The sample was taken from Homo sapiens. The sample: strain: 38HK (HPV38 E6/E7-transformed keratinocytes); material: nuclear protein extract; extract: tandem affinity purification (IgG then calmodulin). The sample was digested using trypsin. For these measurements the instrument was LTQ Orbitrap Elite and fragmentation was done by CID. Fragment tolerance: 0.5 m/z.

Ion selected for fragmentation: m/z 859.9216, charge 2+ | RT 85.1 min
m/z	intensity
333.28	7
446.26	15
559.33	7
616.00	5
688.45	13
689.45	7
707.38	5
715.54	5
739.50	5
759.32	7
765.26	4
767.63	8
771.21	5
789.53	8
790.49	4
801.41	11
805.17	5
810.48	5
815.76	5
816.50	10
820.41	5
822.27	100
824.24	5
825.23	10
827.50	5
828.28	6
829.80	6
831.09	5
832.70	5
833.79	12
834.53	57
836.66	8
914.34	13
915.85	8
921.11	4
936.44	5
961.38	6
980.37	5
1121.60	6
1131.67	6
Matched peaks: y3 333.28; y4 446.26; y5 559.33; y6 688.45; y6 M+1 689.45; y14^2 767.63; y7 801.41; b8 805.17; y8 914.34; y10 1131.67
Match: (cam)-GAGTDEGC(cam)LIEILASR (leaning, 65%); else something else (doubtful, 35%)
Precursor neutral mass: 1717.829 Da